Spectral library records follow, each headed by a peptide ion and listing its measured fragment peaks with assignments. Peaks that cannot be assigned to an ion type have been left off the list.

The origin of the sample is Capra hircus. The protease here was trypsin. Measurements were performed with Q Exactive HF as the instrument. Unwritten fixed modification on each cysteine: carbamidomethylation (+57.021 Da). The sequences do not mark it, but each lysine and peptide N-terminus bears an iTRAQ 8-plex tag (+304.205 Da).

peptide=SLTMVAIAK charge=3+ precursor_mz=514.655
104.053	74	Imm-M
157.134	26	internal AI-CO
185.129	9	internal AI
305.209	14	cleaved tag
392.241	27	b1
451.314	53	y1
477.329	7	a2
487.313	11	b2-H2O
505.325	29	b2
522.351	74	y2
578.381	7	a3
588.362	82	b3-H2O
606.373	83	b3
635.436	20	y3
706.475	13	y4
709.417	16	a4
719.404	23	b4-H2O
737.413	100	b4
808.486	7	a5
836.483	36	b5
907.519	25	b6
Confidence: 99%

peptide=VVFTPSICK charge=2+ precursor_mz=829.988
157.097	6	internal PS-CO
185.092	4	internal PS
305.208	26	cleaved tag
376.282	19	a1
404.277	100	b1
451.314	16	y1
475.350	8	a2
503.345	40	b2
611.344	20	y2
622.418	8	a3
650.414	23	b3
724.429	7	y3
733.453	11	b4-H2O
751.460	12	b4
908.514	32	y5
917.537	4	b6-H2O
1009.562	7	y6
1156.627	5	y7
1255.699	6	y8
Confidence: 99%

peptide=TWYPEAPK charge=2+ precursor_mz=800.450
136.076	8	Imm-Y
227.103	22	internal PE
298.138	19	internal PEA
305.209	18	cleaved tag
406.257	58	b1
451.314	33	y1
548.371	100	y2
564.340	28	a2
574.328	22	b2-H2O
592.335	45	b2
619.404	25	y3
727.403	40	a3
737.383	11	b3-H2O
755.399	43	b3
845.500	50	y5
981.501	16	b5
1052.539	10	b6
Confidence: 99%